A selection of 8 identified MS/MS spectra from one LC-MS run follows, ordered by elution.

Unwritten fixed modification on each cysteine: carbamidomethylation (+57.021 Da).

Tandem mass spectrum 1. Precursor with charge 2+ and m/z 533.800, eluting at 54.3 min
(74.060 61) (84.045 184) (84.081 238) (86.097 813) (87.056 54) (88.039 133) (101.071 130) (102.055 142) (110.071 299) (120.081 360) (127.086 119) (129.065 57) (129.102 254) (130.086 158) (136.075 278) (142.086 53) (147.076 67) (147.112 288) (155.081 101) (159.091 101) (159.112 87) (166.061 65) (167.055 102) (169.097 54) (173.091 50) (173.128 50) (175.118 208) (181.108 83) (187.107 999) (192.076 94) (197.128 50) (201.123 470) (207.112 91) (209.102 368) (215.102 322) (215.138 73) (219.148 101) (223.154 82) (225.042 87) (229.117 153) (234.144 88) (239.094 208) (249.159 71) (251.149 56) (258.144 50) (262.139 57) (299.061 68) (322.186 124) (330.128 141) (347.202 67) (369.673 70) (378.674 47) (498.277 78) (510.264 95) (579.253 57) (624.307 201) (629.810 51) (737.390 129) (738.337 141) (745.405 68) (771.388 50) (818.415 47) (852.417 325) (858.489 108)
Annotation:
y1 +K 147.112
y2 +D 262.139
y6 745.405
y7 +L 858.489
y8²⁺ +H 498.277
b2 +AH 209.102
b3 +L 322.186
y1-H2O 129.102
y1-NH3 130.086
a2 181.108
imm. E-H2O 84.045
imm. K-NH3 84.081
imm. L/I 86.097
imm. D 88.039
imm. Q 101.071
imm. E 102.055
imm. H 110.071
Suggested sequence: AHLLEQLDK
Assignment confidence: near certain, 99%
Measured neutral mass: 1065.585 Da
Probably co-isolated: DVDLNYATR [z=2] - y1 175.118, b2 215.102, b3 330.128, y3 347.202, y4 510.264, y5 624.307, y6 737.390, y7 852.417

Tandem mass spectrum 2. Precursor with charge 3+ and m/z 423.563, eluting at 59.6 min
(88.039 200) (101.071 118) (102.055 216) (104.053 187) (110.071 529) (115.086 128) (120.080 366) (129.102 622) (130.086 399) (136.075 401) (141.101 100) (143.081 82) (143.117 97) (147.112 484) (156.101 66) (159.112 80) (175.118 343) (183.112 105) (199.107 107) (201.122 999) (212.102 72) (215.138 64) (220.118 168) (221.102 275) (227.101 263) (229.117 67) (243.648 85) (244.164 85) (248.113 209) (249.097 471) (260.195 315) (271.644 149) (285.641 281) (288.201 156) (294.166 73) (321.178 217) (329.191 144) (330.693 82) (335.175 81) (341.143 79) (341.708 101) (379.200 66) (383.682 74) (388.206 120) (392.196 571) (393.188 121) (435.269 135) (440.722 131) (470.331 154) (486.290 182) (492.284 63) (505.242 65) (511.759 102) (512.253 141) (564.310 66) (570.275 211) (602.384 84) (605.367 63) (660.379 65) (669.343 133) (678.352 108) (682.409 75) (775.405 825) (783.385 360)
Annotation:
y1 +K 147.112
y2 +L 260.195
y4 +PE 486.290
y4²⁺ 243.648
b2 +HR 294.166
b4 +FE 570.275
b4²⁺ 285.641
b5 +V 669.343
b5²⁺ 335.175
b6 +N 783.385
b6²⁺ 392.196
b7²⁺ +P 440.722
b8²⁺ +E 505.242
y1-H2O 129.102
y1-NH3 130.086
b6-NH3²⁺ 383.682
internal-NPE 341.143
imm. E 102.055
imm. H 110.071
imm. F 120.080
Suggested sequence: HRFEVNPELK
Assignment confidence: near certain, 99%
Species: Sparus aurata | Measured neutral mass: 1267.667 Da

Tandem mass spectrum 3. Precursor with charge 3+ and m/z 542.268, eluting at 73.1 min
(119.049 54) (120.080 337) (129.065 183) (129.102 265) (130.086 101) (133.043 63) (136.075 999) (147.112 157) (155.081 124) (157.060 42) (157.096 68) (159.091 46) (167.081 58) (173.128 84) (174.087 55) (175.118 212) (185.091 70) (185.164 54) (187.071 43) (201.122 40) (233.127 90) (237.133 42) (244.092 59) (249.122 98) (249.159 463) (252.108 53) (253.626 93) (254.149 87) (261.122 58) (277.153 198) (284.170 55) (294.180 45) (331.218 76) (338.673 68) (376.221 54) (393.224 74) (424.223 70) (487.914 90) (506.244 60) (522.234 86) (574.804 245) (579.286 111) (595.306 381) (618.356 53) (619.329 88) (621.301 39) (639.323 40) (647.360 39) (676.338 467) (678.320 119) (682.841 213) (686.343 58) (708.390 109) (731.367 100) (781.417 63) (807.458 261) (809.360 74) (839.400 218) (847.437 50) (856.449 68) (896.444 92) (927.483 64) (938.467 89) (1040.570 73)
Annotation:
y1 +R 175.118
y2 +R 331.218
y9²⁺ 574.804
y10²⁺ +E 639.323
y11²⁺ +S 682.841
y12²⁺ +P 731.367
y12³⁺ 487.914
b2 +YP 261.122
a2 233.127
imm. Y 136.075
Suggested sequence: YPSEPYITLDDRR
Assignment confidence: near certain, 99%
Species: Sparus aurata | Measured neutral mass: 1623.782 Da

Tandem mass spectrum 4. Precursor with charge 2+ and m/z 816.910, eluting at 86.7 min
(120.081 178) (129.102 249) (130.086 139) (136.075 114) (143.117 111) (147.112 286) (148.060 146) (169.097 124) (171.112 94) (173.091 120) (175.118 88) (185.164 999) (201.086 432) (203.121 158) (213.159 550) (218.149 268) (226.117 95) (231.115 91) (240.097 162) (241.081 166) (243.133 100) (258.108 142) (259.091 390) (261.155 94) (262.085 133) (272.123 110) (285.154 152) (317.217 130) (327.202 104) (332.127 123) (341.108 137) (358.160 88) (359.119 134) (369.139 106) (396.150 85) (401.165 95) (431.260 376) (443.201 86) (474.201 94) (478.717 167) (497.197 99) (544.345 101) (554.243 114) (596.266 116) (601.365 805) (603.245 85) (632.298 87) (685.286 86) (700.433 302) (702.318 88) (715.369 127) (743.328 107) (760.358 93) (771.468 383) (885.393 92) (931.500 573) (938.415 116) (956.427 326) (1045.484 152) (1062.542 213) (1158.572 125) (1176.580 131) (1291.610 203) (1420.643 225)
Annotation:
y1 +K 147.112
y2 +A 218.149
y3 +V 317.217
y4 +N 431.260
y5 +I 544.345
y6 +G 601.365
y7 +V 700.433
y8 +A 771.468
y9 +C 931.500
y10 +M 1062.542
y11 +N 1176.580
y12 +D 1291.610
y13 +E 1420.643
b2 +VL 213.159
y1-H2O 129.102
y1-NH3 130.086
b5-NH3 554.243
b6-NH3 685.286
a2 185.164
internal-AV-CO 143.117
internal-AV 171.112
internal-LE 243.133
internal-GIN 285.154
internal-INV 327.202
internal-EDN-H2O 341.108
internal-LED 358.160
internal-EDN 359.119
Suggested sequence: VLEDNMCAVGINVAK
Assignment confidence: near certain, 99%
Species: Sparus aurata | Measured neutral mass: 1631.805 Da

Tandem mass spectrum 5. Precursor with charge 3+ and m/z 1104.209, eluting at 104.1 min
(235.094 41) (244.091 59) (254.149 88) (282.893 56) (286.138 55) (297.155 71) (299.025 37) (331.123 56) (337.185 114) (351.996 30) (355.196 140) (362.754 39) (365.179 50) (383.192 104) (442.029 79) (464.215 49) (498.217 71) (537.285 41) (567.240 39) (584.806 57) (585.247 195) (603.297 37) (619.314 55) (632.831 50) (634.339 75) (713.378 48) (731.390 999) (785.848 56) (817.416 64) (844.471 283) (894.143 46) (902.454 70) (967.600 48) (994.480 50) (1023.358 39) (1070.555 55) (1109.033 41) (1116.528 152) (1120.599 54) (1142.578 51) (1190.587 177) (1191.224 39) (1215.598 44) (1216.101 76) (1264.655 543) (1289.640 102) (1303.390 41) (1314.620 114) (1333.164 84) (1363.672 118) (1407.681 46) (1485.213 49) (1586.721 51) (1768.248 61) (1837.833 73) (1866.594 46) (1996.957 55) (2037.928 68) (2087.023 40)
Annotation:
y4 464.215
y8 902.454
y10 +PA 1070.555
y12 +PP 1264.655
y12²⁺ 632.831
y20 2087.023
y23²⁺ +PPV 1190.587
y25²⁺ +PT 1289.640
y26²⁺ +S 1333.164
b3-H2O 254.149
internal-VAD 286.138
internal-SPTP 383.192
internal-PLDGD 498.217
internal-PPVTSH 619.314
Suggested sequence: ATVADTSSPTPPVTSHPLDGDPPPAPELVMADK
Assignment confidence: very likely, 90%
Species: Sparus aurata | Measured neutral mass: 3309.605 Da

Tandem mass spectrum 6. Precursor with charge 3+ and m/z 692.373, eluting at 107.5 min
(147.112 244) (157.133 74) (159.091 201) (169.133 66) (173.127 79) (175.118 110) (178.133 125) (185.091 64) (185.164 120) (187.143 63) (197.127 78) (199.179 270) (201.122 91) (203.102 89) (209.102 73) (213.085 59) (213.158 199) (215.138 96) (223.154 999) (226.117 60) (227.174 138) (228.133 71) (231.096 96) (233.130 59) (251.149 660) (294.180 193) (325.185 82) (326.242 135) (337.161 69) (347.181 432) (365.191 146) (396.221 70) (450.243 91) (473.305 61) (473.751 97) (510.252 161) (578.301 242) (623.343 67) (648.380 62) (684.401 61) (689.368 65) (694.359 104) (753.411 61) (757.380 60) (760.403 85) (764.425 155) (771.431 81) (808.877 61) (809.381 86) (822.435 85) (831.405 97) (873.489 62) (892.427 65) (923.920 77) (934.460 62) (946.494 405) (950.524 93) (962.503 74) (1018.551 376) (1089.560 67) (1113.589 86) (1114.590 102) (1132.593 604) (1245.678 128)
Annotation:
y1 +K 147.112
y5 473.305
y7 +YQ 764.425
y9 +SV 950.524
y10 +Y 1113.589
b2 +AH 209.102
b3 +Q 337.161
b4 +L 450.243
b5 +Q 578.301
b9 962.503
b8-H2O 831.405
y10+i 1114.590
Suggested sequence: AHQLQPSSIYSVYQAAAIK
Assignment confidence: very likely, 90%
Species: Sparus aurata | Measured neutral mass: 2074.097 Da

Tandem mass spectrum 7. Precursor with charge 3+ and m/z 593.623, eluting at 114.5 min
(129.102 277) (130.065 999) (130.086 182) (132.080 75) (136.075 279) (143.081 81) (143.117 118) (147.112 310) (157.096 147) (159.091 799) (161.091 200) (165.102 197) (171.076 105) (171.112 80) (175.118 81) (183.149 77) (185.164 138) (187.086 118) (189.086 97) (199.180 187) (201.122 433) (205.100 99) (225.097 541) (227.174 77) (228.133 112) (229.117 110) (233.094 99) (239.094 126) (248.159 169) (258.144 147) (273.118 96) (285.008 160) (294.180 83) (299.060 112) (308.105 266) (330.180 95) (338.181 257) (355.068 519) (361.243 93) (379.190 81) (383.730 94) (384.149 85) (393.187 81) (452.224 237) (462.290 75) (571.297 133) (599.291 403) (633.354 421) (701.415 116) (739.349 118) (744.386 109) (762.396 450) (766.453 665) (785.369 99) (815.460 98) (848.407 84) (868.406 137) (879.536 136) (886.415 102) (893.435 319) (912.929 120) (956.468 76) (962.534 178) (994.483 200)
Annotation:
y1 +K 147.112
y2 +T 248.159
y3 +L 361.243
y4 +T 462.290
y6 +GN 633.354
y7 +E 762.396
y8 +M 893.435
y9 +T 994.483
b2 +SH 225.097
b3 +I 338.181
b4 +N 452.224
b5 +F 599.291
b6 +W 785.369
b6²⁺ 393.187
b7 +T 886.415
y1-H2O 129.102
y1-NH3 130.086
y7-H2O 744.386
b7-H2O 868.406
a5 571.297
internal-GNT 273.118
imm. W 159.091
Suggested sequence: SHINFWTMEGNTLTK
Assignment confidence: near certain, 99%
Species: Sparus aurata | Measured neutral mass: 1777.847 Da

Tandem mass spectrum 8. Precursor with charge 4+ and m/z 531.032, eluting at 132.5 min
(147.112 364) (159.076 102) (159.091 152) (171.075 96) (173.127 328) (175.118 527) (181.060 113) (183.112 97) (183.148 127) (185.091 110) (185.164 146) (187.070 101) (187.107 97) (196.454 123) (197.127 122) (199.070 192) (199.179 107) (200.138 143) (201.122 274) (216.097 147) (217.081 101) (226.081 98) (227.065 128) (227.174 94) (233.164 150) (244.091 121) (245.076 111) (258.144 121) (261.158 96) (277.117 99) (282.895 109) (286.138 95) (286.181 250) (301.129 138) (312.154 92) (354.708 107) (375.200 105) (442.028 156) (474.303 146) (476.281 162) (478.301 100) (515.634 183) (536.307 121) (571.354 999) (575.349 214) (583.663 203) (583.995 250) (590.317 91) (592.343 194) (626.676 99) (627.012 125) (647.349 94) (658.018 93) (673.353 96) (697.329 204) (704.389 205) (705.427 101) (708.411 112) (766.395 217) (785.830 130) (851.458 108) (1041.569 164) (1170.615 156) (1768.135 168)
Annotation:
y1 +R 175.118
y4 +SIV 474.303
y5 +P 571.354
y5²⁺ 286.181
y6 +H 708.411
y6²⁺ 354.708
y13³⁺ 515.634
y15³⁺ +GF 583.663
y16³⁺ +E 626.676
b2 +NE 244.091
b2-H2O 226.081
b2-NH3 227.065
a2 216.097
y15³⁺+i 583.995
y16³⁺+i 627.012
Suggested sequence: NEEGFLRLPELDHPSIVR
Assignment confidence: very likely, 90%
Measured neutral mass: 2120.099 Da

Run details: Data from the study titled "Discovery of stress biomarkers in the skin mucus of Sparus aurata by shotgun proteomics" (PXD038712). This sample is of Sparus aurata origin. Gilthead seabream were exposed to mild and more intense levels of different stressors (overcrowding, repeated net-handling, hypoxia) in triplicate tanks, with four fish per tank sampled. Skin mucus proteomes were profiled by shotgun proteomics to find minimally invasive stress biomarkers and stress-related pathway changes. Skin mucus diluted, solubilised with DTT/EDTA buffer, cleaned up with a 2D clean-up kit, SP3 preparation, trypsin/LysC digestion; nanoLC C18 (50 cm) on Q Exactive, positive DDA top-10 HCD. Proteolysis: trypsin. Measured on Q Exactive.